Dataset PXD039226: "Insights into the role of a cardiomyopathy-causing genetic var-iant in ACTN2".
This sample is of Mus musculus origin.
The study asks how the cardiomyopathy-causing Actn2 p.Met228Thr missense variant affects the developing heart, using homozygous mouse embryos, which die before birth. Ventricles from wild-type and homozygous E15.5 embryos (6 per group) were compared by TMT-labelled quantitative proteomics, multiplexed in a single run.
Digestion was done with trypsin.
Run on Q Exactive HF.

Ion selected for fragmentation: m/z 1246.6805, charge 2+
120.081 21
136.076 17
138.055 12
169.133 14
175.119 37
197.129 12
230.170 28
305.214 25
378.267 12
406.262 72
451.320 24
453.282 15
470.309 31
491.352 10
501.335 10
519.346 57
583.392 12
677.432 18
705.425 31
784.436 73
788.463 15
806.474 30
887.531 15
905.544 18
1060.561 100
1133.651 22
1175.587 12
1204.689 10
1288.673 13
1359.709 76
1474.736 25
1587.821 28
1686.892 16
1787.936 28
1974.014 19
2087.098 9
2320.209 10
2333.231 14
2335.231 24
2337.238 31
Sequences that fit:
* (tmtpro)-TLWTILDVTDQM(ox)WVPVVR [good]
Modified residues: a TMTpro tag on the N-terminus and oxidation on M12
Calculated mass: 2491.3470 Da
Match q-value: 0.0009
Protein: Phosphoglycerate mutase 2 (Pgam2, O70250)
Precursor neutral mass: 2491.346 Da
Order taken from the database: I5-V14, P15-V17
Peak annotations:
  175.119 y1
  305.214 cleaved tag
  378.267 a1
  406.262 b1
  453.282 y4-NH3
  470.309 y4
  491.352 a2
  501.335 b2-H2O
  519.346 b2
  677.432 a3
  705.425 b3
  788.463 b4-H2O
  806.474 b4
  1686.892 y14
  1787.936 y15
  1974.014 y16
  2087.098 y17